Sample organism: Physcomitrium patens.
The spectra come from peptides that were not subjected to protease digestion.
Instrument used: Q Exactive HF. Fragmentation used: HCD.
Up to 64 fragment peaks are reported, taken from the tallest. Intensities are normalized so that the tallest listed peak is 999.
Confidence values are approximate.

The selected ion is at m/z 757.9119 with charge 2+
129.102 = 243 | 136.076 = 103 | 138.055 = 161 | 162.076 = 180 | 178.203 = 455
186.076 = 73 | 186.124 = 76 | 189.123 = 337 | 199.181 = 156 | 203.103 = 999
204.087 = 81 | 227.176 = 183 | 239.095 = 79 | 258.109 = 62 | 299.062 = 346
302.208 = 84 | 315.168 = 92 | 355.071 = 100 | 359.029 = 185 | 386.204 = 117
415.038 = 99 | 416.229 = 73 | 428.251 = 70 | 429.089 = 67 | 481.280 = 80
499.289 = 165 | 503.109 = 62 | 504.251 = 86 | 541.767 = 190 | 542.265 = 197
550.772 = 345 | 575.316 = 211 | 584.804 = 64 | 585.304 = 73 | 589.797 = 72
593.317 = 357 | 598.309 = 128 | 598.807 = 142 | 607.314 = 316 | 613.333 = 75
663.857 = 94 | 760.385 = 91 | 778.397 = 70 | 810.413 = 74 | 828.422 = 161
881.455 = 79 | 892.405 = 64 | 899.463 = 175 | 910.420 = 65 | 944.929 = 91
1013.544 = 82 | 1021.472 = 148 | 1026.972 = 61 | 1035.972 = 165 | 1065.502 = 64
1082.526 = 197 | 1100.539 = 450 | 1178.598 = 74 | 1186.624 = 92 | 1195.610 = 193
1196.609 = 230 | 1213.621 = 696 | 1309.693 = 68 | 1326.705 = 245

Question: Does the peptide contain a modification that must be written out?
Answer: No modification to report.

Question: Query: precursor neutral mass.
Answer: 1513.809 Da; that is (m/z − 1.00728) times 2.

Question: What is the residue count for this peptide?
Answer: 16 amino acid residues.

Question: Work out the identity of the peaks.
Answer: 189.12 y2; 302.21 y3; 258.11 b3; 386.20 b4; 499.29 b5; 613.33 b6; 828.42 b8; 899.46 b9; 1100.54 b12; 550.77 b12++; 1213.62 b13; 607.31 b13++; 1326.71 b14; 663.86 b14++; 481.28 b5-H2O; 810.41 b8-H2O; 881.46 b9-H2O; 1082.53 b12-H2O; 541.77 b12-H2O++; 1195.61 b13-H2O; 598.31 b13-H2O++; 186.12 int. GK; 199.18 int. LI-CO; 227.18 int. LI; 315.17 int. INS; 542.27 b12-H2O++ 13C; 598.81 b13-H2O++ 13C; 1196.61 b13-H2O 13C

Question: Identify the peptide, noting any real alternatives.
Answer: EAGKINSQASGGLILG - almost certain

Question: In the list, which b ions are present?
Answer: b3, b4, b5, b6, b8, b9, b12, b13 and b14.

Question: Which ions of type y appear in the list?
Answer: y2 and y3.